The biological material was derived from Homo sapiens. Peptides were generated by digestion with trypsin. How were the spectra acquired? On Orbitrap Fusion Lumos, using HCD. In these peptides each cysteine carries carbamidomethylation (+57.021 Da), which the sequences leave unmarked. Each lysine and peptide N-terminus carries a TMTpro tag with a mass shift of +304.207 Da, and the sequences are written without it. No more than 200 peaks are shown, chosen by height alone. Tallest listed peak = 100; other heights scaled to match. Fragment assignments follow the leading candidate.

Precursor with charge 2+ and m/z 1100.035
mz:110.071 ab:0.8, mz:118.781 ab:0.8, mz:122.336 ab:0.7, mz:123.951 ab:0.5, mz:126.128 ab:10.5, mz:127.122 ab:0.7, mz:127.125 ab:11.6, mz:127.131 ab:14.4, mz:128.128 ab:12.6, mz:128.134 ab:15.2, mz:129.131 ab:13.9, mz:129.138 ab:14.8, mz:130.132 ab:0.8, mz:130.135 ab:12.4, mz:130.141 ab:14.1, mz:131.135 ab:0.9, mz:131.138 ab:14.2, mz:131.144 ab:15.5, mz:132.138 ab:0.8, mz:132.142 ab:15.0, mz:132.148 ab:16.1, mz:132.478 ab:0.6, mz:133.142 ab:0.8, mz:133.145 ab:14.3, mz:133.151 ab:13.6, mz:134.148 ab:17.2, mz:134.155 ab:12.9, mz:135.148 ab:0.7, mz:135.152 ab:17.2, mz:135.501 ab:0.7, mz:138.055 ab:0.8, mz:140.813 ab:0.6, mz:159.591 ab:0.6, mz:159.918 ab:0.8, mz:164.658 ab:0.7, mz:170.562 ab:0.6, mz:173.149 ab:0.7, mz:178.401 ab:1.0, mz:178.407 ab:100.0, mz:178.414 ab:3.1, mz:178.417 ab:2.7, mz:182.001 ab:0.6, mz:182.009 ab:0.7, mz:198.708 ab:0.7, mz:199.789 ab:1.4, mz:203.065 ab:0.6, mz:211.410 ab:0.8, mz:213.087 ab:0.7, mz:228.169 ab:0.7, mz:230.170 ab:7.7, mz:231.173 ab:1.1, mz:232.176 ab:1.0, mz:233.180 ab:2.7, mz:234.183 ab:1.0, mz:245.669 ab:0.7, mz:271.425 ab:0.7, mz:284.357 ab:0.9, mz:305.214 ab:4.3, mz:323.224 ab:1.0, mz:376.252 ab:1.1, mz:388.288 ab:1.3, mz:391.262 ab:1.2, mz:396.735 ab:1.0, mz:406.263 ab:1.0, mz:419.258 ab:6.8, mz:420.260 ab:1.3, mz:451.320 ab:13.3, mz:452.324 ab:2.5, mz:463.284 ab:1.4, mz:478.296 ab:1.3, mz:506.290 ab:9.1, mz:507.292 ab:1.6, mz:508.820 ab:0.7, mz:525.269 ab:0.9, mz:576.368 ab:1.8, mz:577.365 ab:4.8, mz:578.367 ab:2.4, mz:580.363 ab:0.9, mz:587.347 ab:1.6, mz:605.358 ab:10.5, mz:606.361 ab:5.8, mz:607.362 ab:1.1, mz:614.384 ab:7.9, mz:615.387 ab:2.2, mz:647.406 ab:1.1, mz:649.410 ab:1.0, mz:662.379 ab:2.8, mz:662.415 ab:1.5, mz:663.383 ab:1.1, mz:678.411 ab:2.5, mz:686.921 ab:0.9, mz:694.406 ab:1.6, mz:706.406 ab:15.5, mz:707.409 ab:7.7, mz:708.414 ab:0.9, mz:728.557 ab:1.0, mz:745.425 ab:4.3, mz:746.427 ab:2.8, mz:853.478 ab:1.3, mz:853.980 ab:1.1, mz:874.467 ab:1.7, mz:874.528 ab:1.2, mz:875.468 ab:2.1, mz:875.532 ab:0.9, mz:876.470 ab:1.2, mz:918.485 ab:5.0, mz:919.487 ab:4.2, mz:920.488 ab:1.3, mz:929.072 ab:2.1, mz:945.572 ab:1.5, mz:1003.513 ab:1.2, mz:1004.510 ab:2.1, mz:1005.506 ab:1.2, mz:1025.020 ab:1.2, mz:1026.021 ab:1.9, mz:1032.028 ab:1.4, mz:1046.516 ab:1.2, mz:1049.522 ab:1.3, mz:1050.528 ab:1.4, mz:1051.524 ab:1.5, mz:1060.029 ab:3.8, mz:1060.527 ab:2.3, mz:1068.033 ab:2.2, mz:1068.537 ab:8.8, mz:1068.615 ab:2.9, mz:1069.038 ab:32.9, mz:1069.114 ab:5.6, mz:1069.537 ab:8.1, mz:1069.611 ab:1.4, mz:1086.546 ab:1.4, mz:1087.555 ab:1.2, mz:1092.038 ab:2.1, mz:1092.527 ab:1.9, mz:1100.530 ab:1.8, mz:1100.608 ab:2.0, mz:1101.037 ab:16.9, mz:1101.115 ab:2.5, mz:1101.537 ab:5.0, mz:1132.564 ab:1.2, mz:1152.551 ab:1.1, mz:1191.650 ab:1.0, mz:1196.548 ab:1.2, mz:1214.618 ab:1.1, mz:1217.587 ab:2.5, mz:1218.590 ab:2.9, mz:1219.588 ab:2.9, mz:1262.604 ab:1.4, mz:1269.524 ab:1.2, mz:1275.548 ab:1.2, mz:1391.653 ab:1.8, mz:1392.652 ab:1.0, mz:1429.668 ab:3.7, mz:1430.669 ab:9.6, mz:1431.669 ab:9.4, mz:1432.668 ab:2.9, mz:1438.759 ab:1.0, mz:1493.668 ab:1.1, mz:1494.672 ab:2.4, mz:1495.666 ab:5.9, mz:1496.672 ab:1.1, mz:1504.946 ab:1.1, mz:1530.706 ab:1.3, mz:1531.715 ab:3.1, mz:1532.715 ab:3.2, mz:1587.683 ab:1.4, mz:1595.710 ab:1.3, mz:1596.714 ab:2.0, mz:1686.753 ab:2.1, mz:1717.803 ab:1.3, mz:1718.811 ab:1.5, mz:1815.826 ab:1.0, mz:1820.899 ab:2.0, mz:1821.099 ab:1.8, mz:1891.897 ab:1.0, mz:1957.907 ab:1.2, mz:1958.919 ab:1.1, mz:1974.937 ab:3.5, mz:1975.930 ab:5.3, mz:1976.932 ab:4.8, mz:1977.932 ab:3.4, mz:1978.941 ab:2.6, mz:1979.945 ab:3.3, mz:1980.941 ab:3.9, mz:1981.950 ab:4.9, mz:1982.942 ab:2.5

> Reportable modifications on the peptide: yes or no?
Yes, it has oxidation on M8.

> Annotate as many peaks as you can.
y1 +K (451.320), y2 +Y (614.384), y3 +M (745.425), y4 +E (874.467), y5 +E (1003.513), y9 (1493.668), b1 +N (419.258), b2 +S (506.290), b3 +V (605.358), b4 +T (706.406), b6 +PD (918.485), b7 +M (1049.522), y6-CH4SO (1086.546), y7-CH4SO (1217.587), y9-CH4SO (1429.668), y10-CH4SO (1530.706), b3-H2O (587.347), b8-CH4SO (1132.564), a1 (391.262), a2 (478.296), a3 (577.365), a4 (678.411), parent-CH4SO^2 (1068.033), tag ion (305.214), reporter (126.128), reporter (127.122), reporter (127.125), reporter (127.131), reporter (128.128), reporter (128.134), reporter (129.131), reporter (129.138), reporter (130.132), reporter (130.135), reporter (130.141), reporter (131.135), reporter (131.138), reporter (131.144), reporter (132.138), reporter (132.142), reporter (132.148), reporter (133.142), reporter (133.145), reporter (133.151), reporter (134.148), reporter (134.155), reporter (135.148), reporter (135.152), b1 M+1 (420.260), y1 M+1 (452.324), b2 M+1 (507.292), a3 M+1 (578.367), b3 M+1 (606.361), b3 M+2 (607.362), y2 M+1 (615.387), b4 M+1 (707.409), b4 M+2 (708.414), y3 M+1 (746.427), b6 M+1 (919.487), b6 M+2 (920.488), b7 M+1 (1050.528), b7 M+2 (1051.524), y6-CH4SO M+1 (1087.555), y7-CH4SO M+1 (1218.590), y7-CH4SO M+2 (1219.588)

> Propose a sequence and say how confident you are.
NSVTPDMM(ox)EEMYK
Est. probability: 0.90
Runners-up: NSVTPDM(ox)MEEMYK (0.05)
Same sequence; the site is what is uncertain.

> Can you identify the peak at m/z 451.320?
The ion observed at m/z 451.320 is y1. It represents the last residue (K), charge 1+.

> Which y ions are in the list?
y1, y2, y3, y4, y5 and y9.

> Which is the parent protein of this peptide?
Large ribosomal subunit protein uL18 (RPL5, P46777), residues 229 to 241.